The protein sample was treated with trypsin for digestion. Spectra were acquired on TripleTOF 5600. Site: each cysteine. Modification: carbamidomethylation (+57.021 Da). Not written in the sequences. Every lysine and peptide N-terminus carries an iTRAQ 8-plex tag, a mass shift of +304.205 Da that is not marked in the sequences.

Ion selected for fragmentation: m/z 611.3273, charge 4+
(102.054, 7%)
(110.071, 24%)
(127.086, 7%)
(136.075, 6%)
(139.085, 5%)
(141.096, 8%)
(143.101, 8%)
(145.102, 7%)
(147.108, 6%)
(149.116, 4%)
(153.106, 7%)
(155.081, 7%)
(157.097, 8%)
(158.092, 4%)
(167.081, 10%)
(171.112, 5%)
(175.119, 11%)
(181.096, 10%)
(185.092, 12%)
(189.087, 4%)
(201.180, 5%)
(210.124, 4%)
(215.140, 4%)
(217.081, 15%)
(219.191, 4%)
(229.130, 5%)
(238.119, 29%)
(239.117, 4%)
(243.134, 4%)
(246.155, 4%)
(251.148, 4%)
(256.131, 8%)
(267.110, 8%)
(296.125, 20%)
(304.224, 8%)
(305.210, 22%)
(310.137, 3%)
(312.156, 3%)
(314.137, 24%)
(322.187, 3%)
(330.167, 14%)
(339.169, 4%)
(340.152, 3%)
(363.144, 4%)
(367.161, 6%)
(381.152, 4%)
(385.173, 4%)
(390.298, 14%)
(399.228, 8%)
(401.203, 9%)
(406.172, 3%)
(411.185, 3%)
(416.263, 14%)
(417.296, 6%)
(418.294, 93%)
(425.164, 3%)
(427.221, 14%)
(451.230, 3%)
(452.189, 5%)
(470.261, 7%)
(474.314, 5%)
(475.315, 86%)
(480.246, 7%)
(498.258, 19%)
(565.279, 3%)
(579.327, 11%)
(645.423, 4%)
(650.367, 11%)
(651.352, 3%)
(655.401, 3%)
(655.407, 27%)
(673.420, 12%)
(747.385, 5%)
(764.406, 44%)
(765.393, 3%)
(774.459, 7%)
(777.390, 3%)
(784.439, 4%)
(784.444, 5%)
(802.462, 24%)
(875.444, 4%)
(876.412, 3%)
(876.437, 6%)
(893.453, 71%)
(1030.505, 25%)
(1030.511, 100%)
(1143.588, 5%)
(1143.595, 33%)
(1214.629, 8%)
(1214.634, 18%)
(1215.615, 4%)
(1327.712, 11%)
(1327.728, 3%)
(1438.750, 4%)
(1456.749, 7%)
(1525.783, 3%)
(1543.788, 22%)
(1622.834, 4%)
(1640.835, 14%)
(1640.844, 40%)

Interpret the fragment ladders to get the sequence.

A neutral mass of 2441.280 Da follows from the precursor at m/z 611.3273 with charge 4+.

y series (read from the C-terminus; start 19.018, water plus a proton):
y1 175.119: +156.101 = R
y2 246.155: +71.036 = A
y4 416.263: +170.108 = maybe A + V, or G + L/I; order not shown
y5 579.327: +163.064 = Y
y6 650.367: +71.040 = A
y7 764.406: +114.039 = N
y8 893.453: +129.047 = E
y9 1030.505: +137.052 = H
y10 1143.588: +113.083 = L/I
y11 1214.629: +71.041 = A
y12 1327.712: +113.083 = L/I
y13 1456.749: +129.037 = E
y14 1543.788: +87.039 = S
y15 1640.835: +97.047 = P
From: last y ion; to: whole peptide (MH+); difference: 801.45 = residues left unassigned

b-ion series, N-terminus onward, starting at 1.007 (a proton):
b1 418.294: +417.287 = L/I with the terminal +304.21
b2 475.315: +57.021 = G
b4 673.420: +198.105 = maybe P + T; order not shown
b5 802.462: +129.042 = E

Sequence with mass gaps: LG{198.105}EPSELALHENAY{170.108}AR. L is written for L/I.

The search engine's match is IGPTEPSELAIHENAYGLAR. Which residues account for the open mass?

PT weighs 198.100, for the gap of 198.105.
GL weighs 170.106, for the gap of 170.108.
The peptide's calculated mass is 2441.286 Da.

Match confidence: 0.99
Marked peaks:
  175.119 y(1)
  246.155 y(2)
  416.263 y(4)
  579.327 y(5)
  650.367 y(6)
  764.406 y(7)
  893.453 y(8)
  1030.505 y(9)
  1143.588 y(10)
  1214.629 y(11)
  1327.712 y(12)
  1456.749 y(13)
  1543.788 y(14)
  1640.835 y(15)
  418.294 b(1)
  475.315 b(2)
  673.420 b(4)
  802.462 b(5)
  158.092 y(1)-NH3
  229.130 y(2)-NH3
  399.228 y(4)-NH3
  747.385 y(7)-NH3
  875.444 y(8)-H2O
  876.412 y(8)-NH3
  1438.750 y(13)-H2O
  1525.783 y(14)-H2O
  1622.834 y(15)-H2O
  876.437 y(16)-H2O^2+
  655.407 b(4)-H2O
  784.444 b(5)-H2O
  390.298 a(1)
  645.423 a(4)
  127.086 internal-GP-CO
  155.081 internal-GP
  157.097 internal-PS-CO
  167.081 internal-PS-H2O
  171.112 internal-GL
  185.092 internal-PS
  189.087 internal-SE-CO
  215.140 internal-EL-CO
  217.081 internal-SE
  238.119 internal-GPT-H2O
  243.134 internal-EL
  251.148 internal-IH
  256.131 internal-GPT
  267.110 internal-HE
  296.125 internal-EPS-H2O
  312.156 internal-SEL-H2O
  314.137 internal-EPS
  322.187 internal-AIH
  330.167 internal-SEL
  363.144 internal-HEN-H2O
  381.152 internal-HEN
  385.173 internal-GPTE
  401.203 internal-SELA
  406.172 internal-NAYG
  427.221 internal-PSEL
  451.230 internal-AIHE
  452.189 internal-HENA
  498.258 internal-PSELA
  102.054 immonium E
  110.071 immonium H
  136.075 immonium Y
  305.210 tag ion